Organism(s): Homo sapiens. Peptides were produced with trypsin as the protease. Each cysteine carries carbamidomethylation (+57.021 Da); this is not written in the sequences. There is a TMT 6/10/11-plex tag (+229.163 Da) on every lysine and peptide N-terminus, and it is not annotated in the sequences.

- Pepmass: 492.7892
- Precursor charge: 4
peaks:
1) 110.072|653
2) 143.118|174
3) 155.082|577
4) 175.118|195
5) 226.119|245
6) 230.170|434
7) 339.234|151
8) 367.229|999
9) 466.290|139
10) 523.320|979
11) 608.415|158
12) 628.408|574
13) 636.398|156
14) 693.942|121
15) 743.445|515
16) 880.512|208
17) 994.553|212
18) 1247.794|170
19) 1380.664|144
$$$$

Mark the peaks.
imm(H) = 110.072, int(PG) = 155.082, y1 = 175.118, int(PGA) = 226.119, tag ion = 230.170, a1 = 339.234, b1 = 367.229, b2 = 466.290, b3 = 523.320, y6 = 628.408, b4 = 636.398, y7 = 743.445, y8 = 880.512, y10 = 994.553

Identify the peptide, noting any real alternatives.
1. HVGLPGALGGHDGLGLLR (prob. 99%)

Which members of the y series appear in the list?
y1, y6, y7, y8 and y10.